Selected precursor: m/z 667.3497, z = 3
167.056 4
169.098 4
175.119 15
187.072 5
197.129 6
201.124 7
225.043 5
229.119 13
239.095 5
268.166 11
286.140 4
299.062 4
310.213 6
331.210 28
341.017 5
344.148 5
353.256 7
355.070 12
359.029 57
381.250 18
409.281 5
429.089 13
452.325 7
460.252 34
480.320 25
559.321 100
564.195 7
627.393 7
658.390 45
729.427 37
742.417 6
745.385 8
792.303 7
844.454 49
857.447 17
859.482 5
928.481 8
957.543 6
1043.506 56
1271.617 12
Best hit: APVIVFDDADLDAVVEGVR
ID confidence: 99%
Elemental formula: C89H142N22O30; Matched intensity: 80%; Backbone bonds with an ion: 16 of 18; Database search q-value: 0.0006; Order not shown by the fragments: A1-P2, G17-V18
Peak identities: y1 at 175.119, y3 at 331.210, y4 at 460.252, y5 at 559.321, y6 at 658.390, y7 at 729.427, y8 at 844.454, y9 at 957.543, b2 at 169.098, b3 at 268.166, b4 at 381.250, b5 at 480.320, b6 at 627.393, b7 at 742.417, b8 at 857.447, b9 at 928.481, b10 at 1043.506, b12 at 1271.617, a4 at 353.256, a5 at 452.325, internal DA at 187.072, internal PV at 197.129, internal DL-28 at 201.124, internal DL at 229.119, internal DAV at 286.140, internal PVI at 310.213, internal DLD at 344.148, internal PVIV at 409.281

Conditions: The biological source of the sample is Enterobacter cloacae. Sample details: strain: ATCC 23355; material: cell lysate; extract: streptavidin enrichment of click-labelled proteins. Peptides were produced with trypsin as the protease. Data were collected on Q Exactive Plus. Fragments with a clear isotope pattern were recalculated as singly charged ions.